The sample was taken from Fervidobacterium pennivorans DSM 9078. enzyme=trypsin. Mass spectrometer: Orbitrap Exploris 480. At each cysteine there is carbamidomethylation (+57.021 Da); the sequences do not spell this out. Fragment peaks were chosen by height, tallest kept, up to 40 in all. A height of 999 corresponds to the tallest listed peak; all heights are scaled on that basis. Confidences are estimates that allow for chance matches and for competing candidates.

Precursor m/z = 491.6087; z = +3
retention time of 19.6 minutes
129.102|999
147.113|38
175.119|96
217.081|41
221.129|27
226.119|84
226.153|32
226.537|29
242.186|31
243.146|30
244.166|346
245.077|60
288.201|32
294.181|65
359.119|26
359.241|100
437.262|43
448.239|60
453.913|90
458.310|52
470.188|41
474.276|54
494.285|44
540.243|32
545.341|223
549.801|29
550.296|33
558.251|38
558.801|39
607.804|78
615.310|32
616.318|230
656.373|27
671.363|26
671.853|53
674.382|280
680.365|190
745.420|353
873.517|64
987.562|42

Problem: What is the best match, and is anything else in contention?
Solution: IKDENKAESVALR [99%]

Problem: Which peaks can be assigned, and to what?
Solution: 175.119 y(1) | 288.201 y(2) | 359.241 y(3) | 458.310 y(4) | 545.341 y(5) | 674.382 y(6) | 745.420 y(7) | 873.517 y(8) | 437.262 y(8)^2+ | 987.562 y(9) | 494.285 y(9)^2+ | 558.801 y(10)^2+ | 616.318 y(11)^2+ | 680.365 y(12)^2+ | 453.913 y(12)^3+ | 242.186 b(2) | 656.373 y(6)-H2O | 549.801 y(10)-H2O^2+ | 550.296 y(10)-NH3^2+ | 607.804 y(11)-NH3^2+ | 671.363 y(12)-H2O^2+ | 671.853 y(12)-NH3^2+ | 217.081 int ES | 243.146 int NK | 245.077 int DE | 359.119 int DEN